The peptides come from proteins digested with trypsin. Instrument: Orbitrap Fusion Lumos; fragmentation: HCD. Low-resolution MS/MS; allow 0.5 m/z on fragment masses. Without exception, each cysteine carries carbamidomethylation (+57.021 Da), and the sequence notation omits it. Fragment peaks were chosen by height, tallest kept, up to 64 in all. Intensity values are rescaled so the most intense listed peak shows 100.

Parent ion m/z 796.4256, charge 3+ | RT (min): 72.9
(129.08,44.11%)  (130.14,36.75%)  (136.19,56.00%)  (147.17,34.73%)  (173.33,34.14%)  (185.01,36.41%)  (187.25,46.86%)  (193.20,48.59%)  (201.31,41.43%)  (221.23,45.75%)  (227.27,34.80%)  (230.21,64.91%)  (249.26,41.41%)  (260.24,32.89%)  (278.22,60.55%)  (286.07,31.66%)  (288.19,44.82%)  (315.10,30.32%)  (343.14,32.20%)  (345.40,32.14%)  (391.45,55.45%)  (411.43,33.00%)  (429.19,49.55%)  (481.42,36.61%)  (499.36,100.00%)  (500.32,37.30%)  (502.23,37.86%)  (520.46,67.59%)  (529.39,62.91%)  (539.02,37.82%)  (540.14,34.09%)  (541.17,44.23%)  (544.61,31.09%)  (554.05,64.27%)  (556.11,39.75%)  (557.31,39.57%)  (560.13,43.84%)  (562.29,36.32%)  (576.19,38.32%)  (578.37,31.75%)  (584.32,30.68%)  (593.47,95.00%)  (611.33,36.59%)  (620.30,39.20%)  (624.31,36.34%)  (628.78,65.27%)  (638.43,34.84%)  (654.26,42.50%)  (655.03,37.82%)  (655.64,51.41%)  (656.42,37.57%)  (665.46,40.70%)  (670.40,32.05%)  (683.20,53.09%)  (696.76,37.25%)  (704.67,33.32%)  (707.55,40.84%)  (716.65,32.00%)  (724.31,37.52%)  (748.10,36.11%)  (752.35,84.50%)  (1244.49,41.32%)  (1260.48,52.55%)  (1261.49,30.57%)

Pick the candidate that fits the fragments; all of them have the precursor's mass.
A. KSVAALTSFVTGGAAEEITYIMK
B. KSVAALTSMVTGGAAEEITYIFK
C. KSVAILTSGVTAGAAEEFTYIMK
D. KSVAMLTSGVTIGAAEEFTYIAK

Option C. Matched b and y ions: 9 for A, 5 for B, 14 for C and 6 for D.

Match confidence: very strong
Identified fragments:
- y(1), 147.17
- y(2), 278.22
- y(3), 391.45
- y(13)++, 716.65
- b(5), 499.36
- b(11)++, 529.39
- b(13)++, 593.47
- b(14)++, 628.78
- y(2)-H2O, 260.24
- y(5) or b(15)-H2O++, 655.64
- imm Y, 136.19
- b(5) M+1, 500.32